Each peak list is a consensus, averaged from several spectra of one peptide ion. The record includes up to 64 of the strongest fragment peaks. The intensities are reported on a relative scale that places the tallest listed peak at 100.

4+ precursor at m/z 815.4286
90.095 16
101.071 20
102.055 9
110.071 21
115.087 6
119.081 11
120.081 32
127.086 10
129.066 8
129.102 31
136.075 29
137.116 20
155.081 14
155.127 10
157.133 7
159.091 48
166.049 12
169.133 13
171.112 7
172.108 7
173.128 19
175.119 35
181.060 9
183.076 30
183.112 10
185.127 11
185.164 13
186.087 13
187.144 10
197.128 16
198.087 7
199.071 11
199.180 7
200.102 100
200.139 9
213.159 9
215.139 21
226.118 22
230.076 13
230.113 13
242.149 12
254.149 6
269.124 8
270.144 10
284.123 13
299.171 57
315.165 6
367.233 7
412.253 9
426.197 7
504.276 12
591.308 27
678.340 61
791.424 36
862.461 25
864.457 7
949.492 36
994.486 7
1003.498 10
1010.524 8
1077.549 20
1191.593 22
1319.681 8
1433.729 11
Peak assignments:
175.119	y1
504.276	y4
591.308	y5
678.340	y6
791.424	y7
862.461	y8
949.492	y9
1077.549	y10
1191.593	y11
1319.681	y12
1433.729	y13
200.102	b2
299.171	b3
412.253	b4
994.486	y18-17^2
183.076	b2-17
1010.524	b10-18
172.108	a2
157.133	int(AL-28)
185.127	int(AL)
185.164	int(VI-28)
187.144	int(IT-28)
197.128	int(IT-18)
213.159	int(VI)
215.139	int(IT)
230.076	int(N[Deamidated]N)
230.113	int(TQ)
315.165	int(NSL)
101.071	imm. Q
102.055	imm. E
Likeliest peptide: AQVINTNSLSLITQN[Deamidated]NINKNQSALSSSIER (outside chance) / AQVINTNSLSLITQNN[Deamidated]INKNQSALSSSIER (outside chance) / AQVINTN[Deamidated]SLSLITQNNINKNQSALSSSIER (outside chance) / AQVINTNSLSLITQNNIN[Deamidated]KNQSALSSSIER (outside chance)
Protein match: Flagellin (fliC, P04949)
Protein positions: 2-31

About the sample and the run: Species of origin: Escherichia coli. The data were collected using HCD fragmentation.